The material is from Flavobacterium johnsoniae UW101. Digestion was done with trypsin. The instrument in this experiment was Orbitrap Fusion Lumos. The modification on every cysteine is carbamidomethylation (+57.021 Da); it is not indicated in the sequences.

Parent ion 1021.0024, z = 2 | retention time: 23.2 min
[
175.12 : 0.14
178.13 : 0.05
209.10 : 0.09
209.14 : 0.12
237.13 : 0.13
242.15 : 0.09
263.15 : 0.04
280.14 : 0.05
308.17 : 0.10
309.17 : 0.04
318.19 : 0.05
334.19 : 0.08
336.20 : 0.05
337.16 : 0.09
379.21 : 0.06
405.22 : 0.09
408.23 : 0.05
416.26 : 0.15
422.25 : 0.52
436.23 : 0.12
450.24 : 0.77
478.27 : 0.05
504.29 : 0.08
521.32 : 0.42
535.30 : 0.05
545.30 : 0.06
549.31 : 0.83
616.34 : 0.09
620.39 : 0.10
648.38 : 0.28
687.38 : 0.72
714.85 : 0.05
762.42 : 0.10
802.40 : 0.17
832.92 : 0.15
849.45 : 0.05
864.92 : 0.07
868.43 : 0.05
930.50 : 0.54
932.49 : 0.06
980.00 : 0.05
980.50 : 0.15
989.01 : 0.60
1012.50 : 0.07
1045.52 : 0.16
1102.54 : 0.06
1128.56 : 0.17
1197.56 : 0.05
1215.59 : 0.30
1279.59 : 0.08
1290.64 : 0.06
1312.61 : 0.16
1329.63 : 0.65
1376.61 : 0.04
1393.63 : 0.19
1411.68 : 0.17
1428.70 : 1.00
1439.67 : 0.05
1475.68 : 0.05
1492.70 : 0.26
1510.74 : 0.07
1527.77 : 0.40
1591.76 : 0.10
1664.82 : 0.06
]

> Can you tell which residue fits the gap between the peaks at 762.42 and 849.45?
A gap of 87.03 fits serine (S), residue mass 87.03.

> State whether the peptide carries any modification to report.
Yes; oxidation on M10.

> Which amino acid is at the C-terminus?
R = arginine.

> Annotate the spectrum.
ion	m/z
y1 +R	175.12
y3 +QI	416.26
y4 +E	545.30
y5 +A	616.34
y6 +A	687.38
y7 +D	802.40
y8 +K	930.50
y9 +D	1045.52
y11 +SM[+15.9949]	1279.59
y12 +N	1393.63
y13 +V	1492.70
y14 +V	1591.76
y15++ +H	864.92
b3 +LGA	242.15
b5 +AH	450.24
b6 +V	549.31
b7 +V	648.38
b8 +N	762.42
b9 +S	849.45
y10-CH4SO	1128.56
y11-CH4SO	1215.59
y12-CH4SO	1329.63
y12-NH3	1376.61
y13-CH4SO	1428.70
y13-NH3	1475.68
y14-CH4SO	1527.77
y15-CH4SO	1664.82
y15-CH4SO++	832.92
b10-CH4SO	932.49
b13-CH4SO	1290.64
a5	422.25
a6	521.32
a7	620.39
precursor-CH4SO++	989.01
precursor-NH3++	1012.50
internal AH	209.10
internal HV-CO	209.14
internal HV	237.13
internal AAH	280.14
internal AHV	308.17
internal HVV	336.20
internal GAAH	337.16
internal AAHV	379.21

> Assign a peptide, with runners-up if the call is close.
1) LGAAHVVNSM[+15.9949]DKDAAEQIR, confident, 99%